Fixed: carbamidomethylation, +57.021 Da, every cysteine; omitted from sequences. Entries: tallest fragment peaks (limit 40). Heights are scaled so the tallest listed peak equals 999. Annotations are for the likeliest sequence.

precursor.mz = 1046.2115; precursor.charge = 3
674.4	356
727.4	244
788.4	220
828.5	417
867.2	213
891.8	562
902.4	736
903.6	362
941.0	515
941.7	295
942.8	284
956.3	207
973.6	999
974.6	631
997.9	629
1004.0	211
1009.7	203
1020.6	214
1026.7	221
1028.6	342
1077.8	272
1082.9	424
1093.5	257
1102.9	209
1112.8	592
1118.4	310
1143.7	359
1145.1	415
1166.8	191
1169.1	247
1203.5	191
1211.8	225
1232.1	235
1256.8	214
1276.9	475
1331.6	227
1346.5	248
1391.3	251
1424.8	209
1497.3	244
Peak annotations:
- 674.4: y6
- 727.4: b9
- 828.5: b10
- 891.8: b19^2+
- 902.4: y8
- 941.0: b20^2+
- 973.6: y9
- 974.6: y9 isotope
- 997.9: b21^2+
- 1082.9: b23^2+
- 1118.4: b24^2+
- 1143.7: y11
- 1166.8: b25-H2O^2+
- 1232.1: b26^2+
- 1256.8: y12
- 1346.5: b28^2+
- 1497.3: y30^2+
Potential peptides:
* GSVGAGNAITPEEVAEADLVIVAADIEVDLAK, 0.90
Modified residues: none
Theoretical neutral mass: 3135.6187 Da
Matched intensity: 54%
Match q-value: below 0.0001
Neutral mass: 3135.613 Da

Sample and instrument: Digest: trypsin. The peptides were measured on LTQ Orbitrap Velos. Fragment masses are of low resolution, good to about 0.5 m/z.